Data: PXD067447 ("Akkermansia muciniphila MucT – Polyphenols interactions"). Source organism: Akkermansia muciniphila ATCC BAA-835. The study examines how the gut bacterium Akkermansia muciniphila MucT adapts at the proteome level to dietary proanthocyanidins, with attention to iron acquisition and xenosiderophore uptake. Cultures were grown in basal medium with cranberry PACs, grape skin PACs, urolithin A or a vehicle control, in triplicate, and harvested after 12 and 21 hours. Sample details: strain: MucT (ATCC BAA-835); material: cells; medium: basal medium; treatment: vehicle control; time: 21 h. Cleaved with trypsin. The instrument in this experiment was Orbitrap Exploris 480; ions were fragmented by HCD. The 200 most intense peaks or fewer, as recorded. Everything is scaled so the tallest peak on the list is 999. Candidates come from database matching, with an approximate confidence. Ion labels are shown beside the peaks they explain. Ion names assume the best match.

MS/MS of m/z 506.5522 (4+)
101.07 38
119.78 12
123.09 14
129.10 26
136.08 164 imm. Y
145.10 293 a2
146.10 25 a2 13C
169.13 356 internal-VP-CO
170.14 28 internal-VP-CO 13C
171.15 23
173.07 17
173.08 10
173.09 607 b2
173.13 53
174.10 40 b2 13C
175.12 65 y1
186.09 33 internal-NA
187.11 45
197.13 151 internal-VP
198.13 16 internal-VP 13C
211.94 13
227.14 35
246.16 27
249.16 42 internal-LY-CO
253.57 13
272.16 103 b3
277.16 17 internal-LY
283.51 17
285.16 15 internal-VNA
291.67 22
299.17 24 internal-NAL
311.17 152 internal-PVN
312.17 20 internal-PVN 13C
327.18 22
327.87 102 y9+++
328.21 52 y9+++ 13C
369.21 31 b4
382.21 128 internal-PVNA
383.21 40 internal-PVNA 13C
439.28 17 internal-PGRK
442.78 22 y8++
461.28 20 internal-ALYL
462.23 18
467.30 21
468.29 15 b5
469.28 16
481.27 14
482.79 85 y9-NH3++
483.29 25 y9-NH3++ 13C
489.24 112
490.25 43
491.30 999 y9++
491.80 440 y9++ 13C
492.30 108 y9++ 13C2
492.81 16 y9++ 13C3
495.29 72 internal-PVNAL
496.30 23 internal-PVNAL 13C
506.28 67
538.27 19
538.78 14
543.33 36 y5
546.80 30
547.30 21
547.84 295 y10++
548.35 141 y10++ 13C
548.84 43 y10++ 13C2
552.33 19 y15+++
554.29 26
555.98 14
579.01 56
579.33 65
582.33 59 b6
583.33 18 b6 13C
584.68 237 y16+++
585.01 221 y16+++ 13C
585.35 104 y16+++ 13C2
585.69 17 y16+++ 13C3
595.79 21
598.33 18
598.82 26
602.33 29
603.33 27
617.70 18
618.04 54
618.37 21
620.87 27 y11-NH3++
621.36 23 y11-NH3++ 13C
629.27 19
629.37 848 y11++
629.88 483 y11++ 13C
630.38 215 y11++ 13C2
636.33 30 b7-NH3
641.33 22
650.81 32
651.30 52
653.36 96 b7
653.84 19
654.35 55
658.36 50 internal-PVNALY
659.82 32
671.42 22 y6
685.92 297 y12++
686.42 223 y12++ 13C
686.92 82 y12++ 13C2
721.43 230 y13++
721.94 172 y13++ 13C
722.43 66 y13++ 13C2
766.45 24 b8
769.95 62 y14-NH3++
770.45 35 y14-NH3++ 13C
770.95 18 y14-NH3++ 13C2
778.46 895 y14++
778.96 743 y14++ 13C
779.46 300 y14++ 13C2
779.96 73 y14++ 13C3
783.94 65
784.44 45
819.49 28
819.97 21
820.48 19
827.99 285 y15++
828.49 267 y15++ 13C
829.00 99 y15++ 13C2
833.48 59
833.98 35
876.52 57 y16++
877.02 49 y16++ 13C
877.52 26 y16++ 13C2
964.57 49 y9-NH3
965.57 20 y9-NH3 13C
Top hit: TAVPVNALYLPGRKPAVTR
How sure: secure
Mods: none; Matched intensity: 87%; Cleavages seen: 13 of 18; Protein: Thiol:disulfide interchange protein-like protein (Amuc_0343, B2UMX6); Residues: 740-758; Precursor neutral mass: 2022.180 Da